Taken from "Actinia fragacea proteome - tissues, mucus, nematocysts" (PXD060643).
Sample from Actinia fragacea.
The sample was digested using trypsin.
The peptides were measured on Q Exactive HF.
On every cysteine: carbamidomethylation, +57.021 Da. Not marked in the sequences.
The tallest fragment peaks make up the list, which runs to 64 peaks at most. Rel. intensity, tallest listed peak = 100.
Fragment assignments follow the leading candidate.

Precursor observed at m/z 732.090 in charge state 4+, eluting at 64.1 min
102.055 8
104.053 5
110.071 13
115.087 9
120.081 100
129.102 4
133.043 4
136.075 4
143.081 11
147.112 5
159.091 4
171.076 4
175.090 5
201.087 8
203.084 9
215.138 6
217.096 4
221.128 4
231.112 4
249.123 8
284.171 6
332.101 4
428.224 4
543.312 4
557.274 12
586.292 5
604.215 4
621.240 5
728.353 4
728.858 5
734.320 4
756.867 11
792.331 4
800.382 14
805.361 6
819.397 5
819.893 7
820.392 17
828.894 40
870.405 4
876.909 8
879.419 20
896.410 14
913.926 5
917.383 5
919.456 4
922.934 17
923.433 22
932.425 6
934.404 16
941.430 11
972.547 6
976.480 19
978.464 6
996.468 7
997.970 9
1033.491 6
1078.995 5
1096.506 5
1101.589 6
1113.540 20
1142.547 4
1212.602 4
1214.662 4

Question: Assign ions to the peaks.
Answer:
147.112	y1
284.171	y2
428.224	y4
586.292	y6
820.392	y8
919.456	y9
976.480	y10
1113.540	y11
557.274	y11++
1212.602	y12
728.353	y14++
756.867	y15++
800.382	y16++
828.894	y17++
879.419	y18++
922.934	y19++
996.468	y20++
1096.506	y22++
143.081	b2
621.240	b6
734.320	b7
805.361	b8
934.404	b9
129.102	y1-H2O
819.893	y17-H2O++
870.405	y18-H2O++
913.926	y19-H2O++
604.215	b6-NH3
917.383	b9-NH3
115.087	a2
201.087	int(AE)
332.101	int(GNC)
102.055	Imm-E
110.071	Imm-H
120.081	Imm-F
133.043	Imm-C(cam)
159.091	Imm-W
728.858	y14++ 13C
923.433	y19++ 13C

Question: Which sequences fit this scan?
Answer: {"AAFGNCLAEFSTGSGGWVHGVSFSASGHK": 0.99}

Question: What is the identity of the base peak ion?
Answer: The peak at m/z 120.081 is the ion Imm-F, which here means the immonium ion of phenylalanine.

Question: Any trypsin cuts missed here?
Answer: The peptide contains none.

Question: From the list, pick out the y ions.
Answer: y1, y2, y4, y6, y8, y9, y10, y11, y12, y14, y15, y16, y17, y18, y19, y20 and y22.